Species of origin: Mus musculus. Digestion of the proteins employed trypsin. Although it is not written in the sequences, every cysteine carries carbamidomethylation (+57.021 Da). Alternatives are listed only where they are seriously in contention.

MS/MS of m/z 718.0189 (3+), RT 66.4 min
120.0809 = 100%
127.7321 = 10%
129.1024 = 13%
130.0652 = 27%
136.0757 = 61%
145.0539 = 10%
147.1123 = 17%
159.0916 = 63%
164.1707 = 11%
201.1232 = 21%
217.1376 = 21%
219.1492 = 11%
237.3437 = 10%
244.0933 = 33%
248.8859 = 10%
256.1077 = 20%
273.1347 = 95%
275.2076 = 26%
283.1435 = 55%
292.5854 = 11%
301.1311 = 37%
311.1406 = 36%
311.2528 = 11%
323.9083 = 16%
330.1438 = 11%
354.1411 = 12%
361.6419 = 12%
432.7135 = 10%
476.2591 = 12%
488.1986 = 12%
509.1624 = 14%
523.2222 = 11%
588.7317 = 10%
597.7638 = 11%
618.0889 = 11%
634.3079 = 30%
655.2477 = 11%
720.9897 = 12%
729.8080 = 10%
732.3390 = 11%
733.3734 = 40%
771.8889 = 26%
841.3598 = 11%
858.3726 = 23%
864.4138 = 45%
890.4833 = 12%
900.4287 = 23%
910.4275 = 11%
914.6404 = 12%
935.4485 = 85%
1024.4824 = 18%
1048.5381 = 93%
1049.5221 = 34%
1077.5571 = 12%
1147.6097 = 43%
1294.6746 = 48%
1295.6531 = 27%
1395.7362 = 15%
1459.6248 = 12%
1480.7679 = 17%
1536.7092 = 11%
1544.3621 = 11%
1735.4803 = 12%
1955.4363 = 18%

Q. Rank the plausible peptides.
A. NWENQSVFVLAMVDEDKK, 0.99

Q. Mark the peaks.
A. 120.0809 immonium F; 129.1024 y1-H2O; 147.1123 y1; 159.0916 immonium W; 244.0933 int. EN; 273.1347 a2; 275.2076 y2; 301.1311 b2; 330.1438 int. NQS; 432.7135 y7++; 488.1986 int. DEDK; 634.3079 y5; 655.2477 b5-NH3; 733.3734 y6; 841.3598 b7-NH3; 858.3726 b7; 864.4138 y7; 935.4485 y8; 1048.5381 y9; 1147.6097 y10; 1294.6746 y11; 1480.7679 y13

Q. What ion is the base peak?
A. m/z 120.0809 is immonium F: the immonium ion of phenylalanine.

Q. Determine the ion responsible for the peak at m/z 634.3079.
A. mz=634.3079; ion=y5; description=the last 5 residues (DEDKK), charge 1+

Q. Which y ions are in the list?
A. y1, y2, y5, y6, y7, y8, y9, y10, y11 and y13.

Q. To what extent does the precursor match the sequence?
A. The calculated m/z is 718.0175, so the error is +2.0 ppm.